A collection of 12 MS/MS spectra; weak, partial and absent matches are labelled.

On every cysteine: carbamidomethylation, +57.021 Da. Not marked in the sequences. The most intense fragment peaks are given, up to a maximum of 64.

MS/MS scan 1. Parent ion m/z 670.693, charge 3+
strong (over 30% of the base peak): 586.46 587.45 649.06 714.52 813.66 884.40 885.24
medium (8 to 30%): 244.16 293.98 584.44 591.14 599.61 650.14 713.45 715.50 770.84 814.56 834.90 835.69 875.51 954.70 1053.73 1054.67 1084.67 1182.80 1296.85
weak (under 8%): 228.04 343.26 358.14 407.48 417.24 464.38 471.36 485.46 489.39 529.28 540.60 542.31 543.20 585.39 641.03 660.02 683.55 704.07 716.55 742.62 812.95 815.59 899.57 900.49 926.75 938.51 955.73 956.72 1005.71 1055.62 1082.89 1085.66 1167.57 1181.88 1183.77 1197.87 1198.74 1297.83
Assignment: unidentified

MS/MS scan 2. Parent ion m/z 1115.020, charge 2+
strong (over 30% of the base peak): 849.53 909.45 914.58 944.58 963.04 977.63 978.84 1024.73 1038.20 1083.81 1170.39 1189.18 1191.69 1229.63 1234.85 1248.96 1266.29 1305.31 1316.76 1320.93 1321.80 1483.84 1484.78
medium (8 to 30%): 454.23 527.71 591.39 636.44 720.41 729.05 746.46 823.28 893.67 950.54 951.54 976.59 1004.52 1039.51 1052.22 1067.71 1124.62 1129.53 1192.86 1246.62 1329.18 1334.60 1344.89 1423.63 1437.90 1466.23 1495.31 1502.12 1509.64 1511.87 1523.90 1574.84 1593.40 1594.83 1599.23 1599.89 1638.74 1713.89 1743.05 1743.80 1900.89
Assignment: [+42.0106]-SDLEMQYETLQEELM[+15.9949]ALK
Estimated confidence: 30%
Competing matches: something unlisted [70%]
Ions assigned: {"591.39": "y5", "720.41": "y6", "849.53": "y7", "977.63": "y8", "1191.69": "y10", "1320.93": "y11", "1483.84": "y12", "1743.05": "y14", "746.46": "b6", "909.45": "b7", "1509.64": "b12", "1638.74": "b13", "1594.83": "y13-NH3", "1192.86": "y10 M+1", "1321.80": "y11 M+1", "1484.78": "y12 M+1"}

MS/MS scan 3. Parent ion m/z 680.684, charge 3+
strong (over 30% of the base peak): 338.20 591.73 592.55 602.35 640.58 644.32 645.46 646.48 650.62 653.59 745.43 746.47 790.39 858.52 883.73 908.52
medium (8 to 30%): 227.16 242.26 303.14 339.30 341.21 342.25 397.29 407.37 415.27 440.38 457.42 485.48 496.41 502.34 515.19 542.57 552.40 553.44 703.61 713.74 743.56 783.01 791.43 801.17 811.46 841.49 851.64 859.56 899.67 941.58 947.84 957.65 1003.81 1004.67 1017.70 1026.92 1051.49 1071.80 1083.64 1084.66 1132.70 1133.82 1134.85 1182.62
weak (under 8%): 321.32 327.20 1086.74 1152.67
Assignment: IQVVNDN[+0.9840]GQNVLDQQVQK
Estimated confidence: 60%
Competing matches: IQVVN[+0.9840]DNGQNVLDQQVQK [20%]; IQVVNDNGQ[+0.9840]NVLDQQVQK [10%]; IQVVNDNGQN[+0.9840]VLDQQVQK [5%]
The peaks do not settle the modification site.
Ions assigned (first sequence): {"502.34": "y4", "745.43": "y6", "858.52": "y7", "957.65": "y8", "801.17": "y14^2", "242.26": "b2", "341.21": "b3", "440.38": "b4", "485.48": "b9^2", "1083.64": "b10", "542.57": "b10^2", "1182.62": "b11", "591.73": "b11^2", "883.73": "b16^2", "947.84": "b17^2", "841.49": "b8 or y7-NH3", "859.56": "y7 M+1"}

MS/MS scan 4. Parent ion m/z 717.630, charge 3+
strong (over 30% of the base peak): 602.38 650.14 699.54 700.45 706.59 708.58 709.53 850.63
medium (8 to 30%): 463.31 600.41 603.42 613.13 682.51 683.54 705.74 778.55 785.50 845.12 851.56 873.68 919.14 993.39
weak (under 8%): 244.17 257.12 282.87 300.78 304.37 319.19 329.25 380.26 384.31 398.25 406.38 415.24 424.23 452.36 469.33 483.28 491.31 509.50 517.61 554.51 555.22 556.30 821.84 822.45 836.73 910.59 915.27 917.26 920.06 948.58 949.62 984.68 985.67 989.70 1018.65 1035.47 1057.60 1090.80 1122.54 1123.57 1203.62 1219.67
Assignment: GEQHGSS[+27.9949]SGSSSSYGQHGSGSR
Estimated confidence: 20%
Competing matches: GEQHGSSSGSS[+27.9949]SSYGQHGSGSR [20%]; GEQHGSSSGS[+27.9949]SSSYGQHGSGSR [15%]; GEQHGSSS[+27.9949]GSSSSYGQHGSGSR [15%]; something unlisted [30%]
The peaks do not settle the modification site.
Ions assigned (first sequence): {"406.38": "y4", "463.31": "y5", "600.41": "y6", "300.78": "y6^2", "785.50": "y8", "948.58": "y9", "1035.47": "y10", "1122.54": "y11", "778.55": "y16^2", "821.84": "y17^2", "850.63": "y18^2", "919.14": "y19^2", "613.13": "y19^3", "452.36": "b4", "1203.62": "b13", "602.38": "b13^2", "845.12": "b17^2", "873.68": "b18^2", "917.26": "b19^2", "491.31": "b5-H2O", "1123.57": "y11 M+1"}

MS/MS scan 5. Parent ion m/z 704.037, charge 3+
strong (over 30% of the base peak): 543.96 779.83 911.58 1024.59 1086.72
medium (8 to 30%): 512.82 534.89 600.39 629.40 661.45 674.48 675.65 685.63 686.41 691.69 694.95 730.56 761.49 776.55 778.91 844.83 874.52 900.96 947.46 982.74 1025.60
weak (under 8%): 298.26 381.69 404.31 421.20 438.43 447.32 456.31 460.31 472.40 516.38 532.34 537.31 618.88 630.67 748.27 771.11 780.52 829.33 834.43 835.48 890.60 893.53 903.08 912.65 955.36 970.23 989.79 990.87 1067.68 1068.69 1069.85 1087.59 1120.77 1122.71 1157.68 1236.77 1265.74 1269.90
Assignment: [+42.0106]-KFETLSYLPDLSDVELAK
Estimated confidence: 75%
Competing matches: K[+42.0106]FETLSYLPDLSDVELAK [10%]; something unlisted [15%]
The peaks do not settle the modification site.
Ions assigned (first sequence): {"460.31": "y4", "674.48": "y6", "761.49": "y7", "874.52": "y8", "1086.72": "y10", "543.96": "y10^2", "600.39": "y11^2", "447.32": "b3", "661.45": "b5", "911.58": "b7", "456.31": "b7^2", "1024.59": "b8", "512.82": "b8^2", "1236.77": "b10", "618.88": "b10^2", "776.55": "b13^2", "890.60": "b15^2", "947.46": "b16^2", "982.74": "b17^2", "534.89": "y10-H2O^2", "730.56": "b6-H2O", "893.53": "b7-H2O", "912.65": "b7 M+1", "1025.60": "b8 M+1", "1087.59": "y10 M+1"}

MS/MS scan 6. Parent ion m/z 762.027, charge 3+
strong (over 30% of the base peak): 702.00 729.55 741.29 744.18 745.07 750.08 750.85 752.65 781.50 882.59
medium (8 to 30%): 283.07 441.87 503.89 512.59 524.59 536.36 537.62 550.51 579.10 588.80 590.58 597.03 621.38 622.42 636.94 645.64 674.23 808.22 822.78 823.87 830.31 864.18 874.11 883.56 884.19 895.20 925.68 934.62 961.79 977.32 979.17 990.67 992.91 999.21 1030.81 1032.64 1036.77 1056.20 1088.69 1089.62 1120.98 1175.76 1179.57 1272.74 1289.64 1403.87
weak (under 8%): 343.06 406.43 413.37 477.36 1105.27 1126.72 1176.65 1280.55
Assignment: [+42.0106]-GFFEVTHDISNLTCADFLR
Estimated confidence: 70%
Competing matches: something unlisted [30%]
Ions assigned: {"550.51": "y4", "621.38": "y5", "781.50": "y6", "882.59": "y7", "441.87": "y7^2", "1088.69": "b9", "1175.76": "b10", "1289.64": "b11", "645.64": "b11^2", "702.00": "b12^2", "752.65": "b13^2", "925.68": "b16^2", "999.21": "b17^2", "1272.74": "b11-NH3", "883.56": "y7 M+1", "1089.62": "b9 M+1", "1176.65": "b10 M+1"}

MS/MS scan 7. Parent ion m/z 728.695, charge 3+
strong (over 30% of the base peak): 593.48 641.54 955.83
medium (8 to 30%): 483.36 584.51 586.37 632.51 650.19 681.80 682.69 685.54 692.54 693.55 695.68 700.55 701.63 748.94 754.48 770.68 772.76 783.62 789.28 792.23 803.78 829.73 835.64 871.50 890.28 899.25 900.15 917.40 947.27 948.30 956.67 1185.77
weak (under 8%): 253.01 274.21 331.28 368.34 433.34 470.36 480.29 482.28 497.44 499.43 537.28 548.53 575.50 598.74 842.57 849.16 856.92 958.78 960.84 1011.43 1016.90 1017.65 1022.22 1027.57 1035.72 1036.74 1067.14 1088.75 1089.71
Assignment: LCLTLHNNEGNYLAHTQGK via the M+1 peak
Estimated confidence: 95%
Elemental formula: C93H147N29O30S | Calculated monoisotopic mass: 2182.0589 Da
Ions assigned: {"433.34": "y4", "641.54": "y6", "754.48": "y7", "917.40": "y8", "1088.75": "y10", "792.23": "y14^2", "899.25": "y16^2", "955.83": "y17^2", "1035.72": "y18^2", "274.21": "b2", "548.53": "b9^2", "584.51": "b15^3", "470.36": "b4-H2O"}

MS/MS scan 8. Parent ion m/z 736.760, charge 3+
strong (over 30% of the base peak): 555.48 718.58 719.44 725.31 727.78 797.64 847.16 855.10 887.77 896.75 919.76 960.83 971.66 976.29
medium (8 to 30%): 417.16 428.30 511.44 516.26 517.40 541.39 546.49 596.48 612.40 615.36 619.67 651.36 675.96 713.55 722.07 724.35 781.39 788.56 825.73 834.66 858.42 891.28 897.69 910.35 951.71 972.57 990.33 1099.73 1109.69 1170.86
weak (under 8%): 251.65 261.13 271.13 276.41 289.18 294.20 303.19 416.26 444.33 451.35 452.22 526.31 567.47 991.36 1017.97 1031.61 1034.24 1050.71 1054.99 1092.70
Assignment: [+42.0106]-VFQVVGDALKPALDTALPIAK
Estimated confidence: 85%
Competing matches: something unlisted [15%]
Elemental formula: C103H170N24O29 | Calculated monoisotopic mass: 2207.2566 Da
Ions assigned: {"428.30": "y4", "541.39": "y5", "612.40": "y6", "713.55": "y7", "1109.69": "y11", "555.48": "y11^2", "619.67": "y12^2", "675.96": "y13^2", "797.64": "y16^2", "847.16": "y17^2", "896.75": "y18^2", "960.83": "y19^2", "1034.24": "y20^2", "289.18": "b2", "417.16": "b3", "516.26": "b4", "615.36": "b5", "858.42": "b8", "971.66": "b9", "1099.73": "b10", "834.66": "b16^2", "891.28": "b17^2", "1031.61": "b20^2", "1092.70": "y11-NH3", "546.49": "y11-H2O^2", "788.56": "y16-H2O^2", "951.71": "y19-H2O^2", "825.73": "b16-H2O^2", "261.13": "a2", "517.40": "b4 M+1", "972.57": "b9 M+1"}

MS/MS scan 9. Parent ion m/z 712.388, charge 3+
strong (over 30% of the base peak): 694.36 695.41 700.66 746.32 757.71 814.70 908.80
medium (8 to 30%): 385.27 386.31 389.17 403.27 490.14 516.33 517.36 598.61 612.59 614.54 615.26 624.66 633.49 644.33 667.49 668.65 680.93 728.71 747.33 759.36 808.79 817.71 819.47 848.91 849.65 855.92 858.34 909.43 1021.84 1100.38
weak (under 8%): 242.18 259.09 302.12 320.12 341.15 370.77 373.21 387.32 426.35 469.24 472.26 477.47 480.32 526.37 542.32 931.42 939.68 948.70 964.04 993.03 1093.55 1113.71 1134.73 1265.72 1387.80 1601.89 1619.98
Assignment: [+27.9949]-YQSTLQFAANLLLQIQQK
Estimated confidence: 35%
Competing matches: something unlisted [65%]
Ions assigned: {"403.27": "y3", "516.33": "y4", "644.33": "y5", "694.36": "y12^2", "814.70": "y14^2", "908.80": "y16^2", "320.12": "b2", "1265.72": "b11", "633.49": "b11^2", "746.32": "b13^2", "1619.98": "b14", "385.27": "y3-H2O", "386.31": "y3-NH3", "302.12": "b2-H2O", "389.17": "b3-H2O", "490.14": "b4-H2O", "624.66": "b11-H2O^2", "680.93": "b12-H2O^2", "1601.89": "b14-H2O", "480.32": "a4", "757.71": "y6 or y13^2"}

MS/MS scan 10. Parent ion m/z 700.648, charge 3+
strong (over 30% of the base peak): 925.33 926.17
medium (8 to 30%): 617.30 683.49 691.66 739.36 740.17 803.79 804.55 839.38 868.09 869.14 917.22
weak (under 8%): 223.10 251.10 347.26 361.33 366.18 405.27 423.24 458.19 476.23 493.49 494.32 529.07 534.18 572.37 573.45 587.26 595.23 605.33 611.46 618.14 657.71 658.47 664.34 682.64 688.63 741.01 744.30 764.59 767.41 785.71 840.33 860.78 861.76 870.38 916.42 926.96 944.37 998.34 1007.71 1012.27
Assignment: SYN[+0.9840]GAEYN[+0.9840]DVVGKEPNWR
Estimated confidence: 55%
Competing matches: SYN[+0.9840]GAEYNDVVGKEPN[+0.9840]WR [40%]
The peaks do not settle the modification site.
Ions assigned (first sequence): {"361.33": "y2", "572.37": "y4", "657.71": "y11^2", "739.36": "y12^2", "803.79": "y13^2", "839.38": "y14^2", "868.09": "y15^2", "925.33": "y16^2", "617.30": "y16^3", "251.10": "b2", "683.49": "y5-H2O", "916.42": "y16-H2O^2", "917.22": "y16-NH3^2", "476.23": "b5-H2O", "605.33": "b6-H2O", "223.10": "a2", "595.23": "a6", "691.66": "b13-H2O^2 or b13-NH3^2"}

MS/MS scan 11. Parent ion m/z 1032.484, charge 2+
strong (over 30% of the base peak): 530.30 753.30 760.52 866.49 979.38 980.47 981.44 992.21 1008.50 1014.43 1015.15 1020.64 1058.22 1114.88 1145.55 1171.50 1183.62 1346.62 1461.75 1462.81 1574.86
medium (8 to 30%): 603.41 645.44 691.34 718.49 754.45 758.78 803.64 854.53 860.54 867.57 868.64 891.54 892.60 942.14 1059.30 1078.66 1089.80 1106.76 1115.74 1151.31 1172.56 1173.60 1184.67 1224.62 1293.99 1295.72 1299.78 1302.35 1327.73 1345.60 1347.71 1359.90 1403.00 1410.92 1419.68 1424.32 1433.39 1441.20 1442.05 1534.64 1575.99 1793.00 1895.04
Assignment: [+42.0106]-KTAFIDYYEMDDALQAK
Estimated confidence: 70%
Competing matches: K[+42.0106]TAFIDYYEMDDALQAK [10%]; something unlisted [20%]
The peaks do not settle the modification site.
Ions assigned (first sequence): {"530.30": "y5", "645.44": "y6", "760.52": "y7", "891.54": "y8", "1020.64": "y9", "1183.62": "y10", "1346.62": "y11", "1461.75": "y12", "1574.86": "y13", "1793.00": "y15", "603.41": "b5", "718.49": "b6", "1419.68": "b11", "1534.64": "b12", "803.64": "b13^2", "892.60": "y8 M+1", "1184.67": "y10 M+1", "1347.71": "y11 M+1", "1462.81": "y12 M+1", "1575.99": "y13 M+1"}

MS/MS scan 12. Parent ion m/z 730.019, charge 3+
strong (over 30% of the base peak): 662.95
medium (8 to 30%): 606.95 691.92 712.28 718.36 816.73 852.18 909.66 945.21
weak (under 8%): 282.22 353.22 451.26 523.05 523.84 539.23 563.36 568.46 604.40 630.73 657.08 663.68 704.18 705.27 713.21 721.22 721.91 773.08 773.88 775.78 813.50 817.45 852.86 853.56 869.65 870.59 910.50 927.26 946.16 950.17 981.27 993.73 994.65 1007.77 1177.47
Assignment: DSPAN[+0.9840]ASHSLYPPRENYIR
Estimated confidence: 75%
Competing matches: DSPANASHSLYPPREN[+0.9840]YIR [10%]
The peaks do not settle the modification site.
Ions assigned (first sequence): {"523.05": "y8^2", "604.40": "y9^2", "773.08": "y12^2", "816.73": "y13^2", "852.18": "y14^2", "909.66": "y15^2", "606.95": "y15^3", "945.21": "y16^2", "993.73": "y17^2", "662.95": "y17^3", "691.92": "y18^3"}

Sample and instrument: Origin (species): Arabidopsis thaliana. Cleavage enzyme: trypsin. Instrument used: LTQ Orbitrap Velos. Low-resolution MS/MS; allow 0.5 m/z on fragment masses.